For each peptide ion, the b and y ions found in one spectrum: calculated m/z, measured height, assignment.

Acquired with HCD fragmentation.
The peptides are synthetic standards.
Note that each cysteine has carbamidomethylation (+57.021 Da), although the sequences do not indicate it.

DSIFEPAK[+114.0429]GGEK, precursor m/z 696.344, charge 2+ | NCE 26
147.113 10 y1
203.066 30 b2
316.150 220 b3
390.198 100 y4
400.717 90 y7^2+
463.219 120 b4
465.238 10 y8^2+
538.772 130 y9^2+
592.261 90 b5
595.314 80 y10^2+
632.336 40 y5
638.830 20 y11^2+
703.373 30 y6
800.426 999 y7
929.469 340 y8
1002.489 20 b8
1076.537 430 y9
1189.621 20 y10

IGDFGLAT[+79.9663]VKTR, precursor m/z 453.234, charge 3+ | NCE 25
171.113 150 b2
175.119 40 y1
252.169 30 y4^2+
276.167 60 y2
286.140 80 b3
404.262 70 y3
434.736 60 y7^2+
463.247 270 y8^2+
490.230 60 b5
503.330 70 y4
536.781 290 y9^2+
594.295 230 y10^2+
622.805 999 y11^2+
684.344 30 y5
755.381 80 y6
925.487 60 y8

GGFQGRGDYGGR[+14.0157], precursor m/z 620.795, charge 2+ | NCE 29
189.135 160 y1
246.156 20 y2
262.119 40 b3
303.178 30 y3
390.177 30 b4
466.241 999 y4
490.239 30 y9^2+
563.773 30 y10^2+
581.268 30 y5
603.300 160 b6
638.289 190 y6
775.348 999 b8
938.411 30 b9
995.433 40 b10
1052.454 230 b11

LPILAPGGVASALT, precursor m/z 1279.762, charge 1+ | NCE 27
211.144 30 b2
324.228 60 b3
437.312 50 b4
508.349 210 b5
605.402 20 b6
662.424 30 b7
719.445 40 b8
772.420 999 y9
818.513 160 b9
843.457 180 y10
889.551 110 b10
956.541 50 y11
976.583 60 b11
1047.620 140 b12
1160.704 160 b13
1166.678 20 y13

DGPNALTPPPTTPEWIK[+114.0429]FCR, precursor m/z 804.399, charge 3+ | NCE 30
175.119 20 y1
335.150 20 y2
384.151 30 b4
419.224 10 y5^2+
455.188 130 b5
482.218 50 y3
512.263 20 y6^2+
568.273 70 b6
625.311 150 y8^2+
669.320 80 b7
675.835 30 y9^2+
724.356 90 y4
766.373 20 b8
774.885 70 y11^2+
823.411 559 y12^2+
837.440 50 y5
863.426 50 b9
871.938 999 y13^2+
922.462 130 y14^2+
1023.519 60 y6
1152.562 20 y7
1249.615 120 y8
1350.662 20 y9
1451.710 10 y10
1548.763 50 y11
1645.816 40 y12

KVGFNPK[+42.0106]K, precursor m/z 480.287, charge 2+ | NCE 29
147.113 307 y1
228.171 103 b2
317.218 115 y2
414.271 692 y3
432.261 13 b4
528.314 154 y4
546.303 64 b5
643.356 51 b6
675.382 64 y5
732.404 999 y6
813.462 141 b7
831.472 564 y7

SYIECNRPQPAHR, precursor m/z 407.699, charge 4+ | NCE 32
175.119 549 y1
240.638 50 y4^2+
251.103 140 b2
312.178 140 y2
383.215 60 y3
431.244 310 y7^2+
480.268 380 y4
488.265 210 y8^2+
568.281 649 y9^2+
632.802 999 y10^2+
689.344 90 y11^2+
705.379 160 y6

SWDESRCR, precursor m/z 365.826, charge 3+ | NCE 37
175.119 999 y1
274.119 40 b2
289.645 519 y4^2+
335.150 380 y2
354.166 579 y5^2+
411.680 470 y6^2+
504.719 50 y7^2+

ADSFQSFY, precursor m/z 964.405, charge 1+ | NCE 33
182.081 110 y1
187.071 110 b2
274.103 999 b3
329.150 160 y2
416.182 30 y3
421.172 260 b4
544.240 30 y4
549.230 100 b5
636.262 110 b6

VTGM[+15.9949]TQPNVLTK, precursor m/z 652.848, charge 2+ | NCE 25
147.113 100 y1
201.123 180 b2
248.160 180 y2
258.145 30 b3
361.245 200 y3
405.180 140 b4
450.761 20 y8^2+
460.313 30 y4
506.228 30 b5
524.279 50 y9^2+
552.790 160 y10^2+
574.356 20 y5
603.313 290 y11^2+
634.286 180 b6
671.409 999 y6
799.467 130 y7
845.382 20 b8
900.515 370 y8
944.451 70 b9
1047.550 40 y9
1057.535 40 b10
1104.572 300 y10
1158.582 20 b11
1205.620 30 y11

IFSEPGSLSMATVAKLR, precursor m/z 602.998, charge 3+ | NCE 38
175.119 250 y1
261.160 340 b2
288.203 90 y2
348.192 90 b3
379.748 10 y7^2+
416.298 120 y3
445.268 10 y8^2+
487.335 320 y4
488.784 80 y9^2+
545.326 10 y10^2+
586.404 210 y5
588.842 50 y11^2+
617.353 70 y12^2+
665.879 390 y13^2+
687.451 470 y6
758.488 669 y7
889.529 480 y8
976.561 999 y9
1089.645 230 y10
1176.677 130 y11
1233.698 260 y12
1330.751 170 y13

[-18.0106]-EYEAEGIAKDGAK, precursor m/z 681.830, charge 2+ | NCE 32
147.113 280 y1
218.150 60 y2
275.103 440 b2
275.171 330 y3
380.222 100 y8^2+
390.198 280 y4
404.145 999 b3
444.743 110 y9^2+
475.182 450 b4
480.261 260 y10^2+
518.293 230 y5
544.783 90 y11^2+
589.330 709 y6
604.225 130 b5
661.246 200 b6
702.414 150 y7
759.436 899 y8
774.330 50 b7
888.479 320 y9
959.516 210 y10
1088.490 120 b10
1145.511 20 b11
1216.548 20 b12